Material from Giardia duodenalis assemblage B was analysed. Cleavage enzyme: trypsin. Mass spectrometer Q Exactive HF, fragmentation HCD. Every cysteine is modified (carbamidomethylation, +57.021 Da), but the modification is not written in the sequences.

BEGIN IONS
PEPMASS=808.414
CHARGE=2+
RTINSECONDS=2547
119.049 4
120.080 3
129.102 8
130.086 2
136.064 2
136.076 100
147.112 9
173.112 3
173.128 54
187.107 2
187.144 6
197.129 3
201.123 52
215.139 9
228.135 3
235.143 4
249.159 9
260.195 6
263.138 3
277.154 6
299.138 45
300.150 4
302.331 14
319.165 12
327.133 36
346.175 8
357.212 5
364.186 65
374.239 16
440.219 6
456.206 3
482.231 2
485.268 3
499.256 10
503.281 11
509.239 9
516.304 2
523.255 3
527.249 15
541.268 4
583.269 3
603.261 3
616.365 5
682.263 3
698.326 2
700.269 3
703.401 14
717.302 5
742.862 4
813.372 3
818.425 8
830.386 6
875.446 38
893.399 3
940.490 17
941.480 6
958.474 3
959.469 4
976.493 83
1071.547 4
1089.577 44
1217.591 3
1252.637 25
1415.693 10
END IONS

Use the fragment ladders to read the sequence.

Converting the precursor at m/z 808.414 (2+) to neutral mass gives 1614.813 Da.

Start at 19.018 (water plus a proton) and follow the y series from the C-terminus:
y1 147.112: +128.094 = K
y2 260.195: +113.083 = L/I
y3 374.239: +114.044 = N
y4 503.281: +129.042 = E
y5 616.365: +113.084 = L/I
y6 703.401: +87.036 = S
y7 818.425: +115.024 = D
y8 875.446: +57.021 = G
y9 976.493: +101.047 = T
y10 1089.577: +113.084 = L/I
y11 1252.637: +163.060 = Y
y12 1415.693: +163.056 = Y
How far from the last y ion to MH+? 200.13 = a gap consistent with L/I + S, or T + V

Beginning at a proton (1.007), read the b ions from the N-terminus:
b2 201.123: +200.116 = a gap consistent with L/I + S, or T + V
b3 364.186: +163.063 = Y
b4 527.249: +163.063 = Y

Together the steps give [200.116]YYLTGDSLENLK, with each open stretch written as its mass. Leu and Ile weigh the same, so both are written L.

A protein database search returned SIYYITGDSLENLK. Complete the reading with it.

- SI: calculated 200.116, observed 200.116
Peptide mass: 1614.814 Da (calculated).

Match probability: 0.99
Interpreted peaks: 129.102 -> y1-H2O | 130.086 -> y1-NH3 | 136.076 -> imm. Y | 147.112 -> y1 | 173.128 -> a2 | 187.144 -> int. IT-CO | 197.129 -> int. IT-H2O | 201.123 -> b2 | 215.139 -> int. IT | 228.135 -> int. NL | 249.159 -> int. IY-CO | 260.195 -> y2 | 277.154 -> int. IY | 299.138 -> int. YY-CO | 327.133 -> int. YY | 346.175 -> b3-H2O | 357.212 -> y3-NH3 | 364.186 -> b3 | 374.239 -> y3 | 440.219 -> int. IYY | 485.268 -> y4-H2O | 499.256 -> a4 | 503.281 -> y4 | 509.239 -> b4-H2O | 527.249 -> b4 | 541.268 -> int. YYIT | 616.365 -> y5 | 703.401 -> y6 | 818.425 -> y7 | 875.446 -> y8 | 958.474 -> y9-H2O | 959.469 -> y9-NH3 | 976.493 -> y9 | 1089.577 -> y10 | 1252.637 -> y11 | 1415.693 -> y12